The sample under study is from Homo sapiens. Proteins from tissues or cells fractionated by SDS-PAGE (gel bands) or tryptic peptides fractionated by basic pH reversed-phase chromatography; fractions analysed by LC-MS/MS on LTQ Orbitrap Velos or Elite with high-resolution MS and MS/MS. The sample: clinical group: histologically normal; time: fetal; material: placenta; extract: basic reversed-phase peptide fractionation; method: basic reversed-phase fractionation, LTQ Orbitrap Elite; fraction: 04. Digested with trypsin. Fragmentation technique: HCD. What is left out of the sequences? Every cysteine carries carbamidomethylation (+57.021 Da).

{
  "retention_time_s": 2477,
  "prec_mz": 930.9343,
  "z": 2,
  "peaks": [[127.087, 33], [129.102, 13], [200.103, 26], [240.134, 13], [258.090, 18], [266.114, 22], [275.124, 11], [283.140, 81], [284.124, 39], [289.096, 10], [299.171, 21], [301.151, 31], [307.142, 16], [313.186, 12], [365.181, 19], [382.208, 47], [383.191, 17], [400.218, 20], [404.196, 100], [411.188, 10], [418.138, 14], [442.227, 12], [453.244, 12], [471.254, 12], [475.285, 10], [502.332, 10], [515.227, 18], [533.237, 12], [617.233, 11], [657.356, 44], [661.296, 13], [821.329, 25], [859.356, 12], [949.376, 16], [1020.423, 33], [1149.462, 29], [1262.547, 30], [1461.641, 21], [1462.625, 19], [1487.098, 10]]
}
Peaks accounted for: y2 = 307.14, y3 = 404.20, y4 = 533.24, y5 = 661.30, y6 = 821.33, y7 = 949.38, y8 = 1020.42, y9 = 1149.46, y10 = 1262.55, y12 = 1461.64, b2 = 301.15, b3 = 400.22, b4 = 471.25, y1-H2O = 129.10, y4-H2O = 515.23, b2-H2O = 283.14, b2-NH3 = 284.12, b3-H2O = 382.21, b3-NH3 = 383.19, b4-H2O = 453.24, internal-AQ = 200.10, internal-PC = 258.09, internal-QC = 289.10, internal-VAQ = 299.17, internal-AQL = 313.19, internal-CQE = 418.14, internal-AQLE = 442.23
Assignment: (carb)-EKVAQLEAQCQEPCK
Conf.: 99%
Modifications: carbamylation on the N-terminus; Matched intensity: 76%; Protein's organism: Homo sapiens; Precursor neutral mass: 1859.854 Da; Stretches of unproven order: E1-K2, C14-K15